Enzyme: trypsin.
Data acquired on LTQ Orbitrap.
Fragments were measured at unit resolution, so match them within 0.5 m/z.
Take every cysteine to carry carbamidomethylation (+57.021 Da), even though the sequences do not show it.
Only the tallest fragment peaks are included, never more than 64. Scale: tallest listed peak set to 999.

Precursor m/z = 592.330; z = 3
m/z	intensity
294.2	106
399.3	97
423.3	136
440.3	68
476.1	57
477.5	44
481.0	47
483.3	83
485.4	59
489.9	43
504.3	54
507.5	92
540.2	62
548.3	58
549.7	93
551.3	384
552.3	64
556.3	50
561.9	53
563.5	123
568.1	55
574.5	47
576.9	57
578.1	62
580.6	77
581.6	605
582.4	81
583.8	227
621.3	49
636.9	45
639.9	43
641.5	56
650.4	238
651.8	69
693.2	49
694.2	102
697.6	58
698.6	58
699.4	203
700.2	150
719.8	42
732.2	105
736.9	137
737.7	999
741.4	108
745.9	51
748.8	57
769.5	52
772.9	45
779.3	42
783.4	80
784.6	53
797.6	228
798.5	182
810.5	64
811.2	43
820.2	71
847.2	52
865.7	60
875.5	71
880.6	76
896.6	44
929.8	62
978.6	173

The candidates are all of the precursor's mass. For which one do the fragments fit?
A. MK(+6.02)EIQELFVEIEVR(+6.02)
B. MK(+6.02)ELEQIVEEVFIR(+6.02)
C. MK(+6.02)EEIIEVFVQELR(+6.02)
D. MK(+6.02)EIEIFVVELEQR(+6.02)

C, namely MK(+6.02)EEIIEVFVQELR(+6.02). In terms of matched b and y ions, the counts are 3 for A, 7 for B, 13 for C and 5 for D.

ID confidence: 0.99
Peak identities: y2 at 294.2; y6++ at 399.3; y3 at 423.3; b8++ at 489.9; y4 at 551.3; y4 iso1 at 552.3; b9++ at 563.5; y5 at 650.4; b12++ at 741.4; y6 at 797.6; y7 at 896.6; b8 at 978.6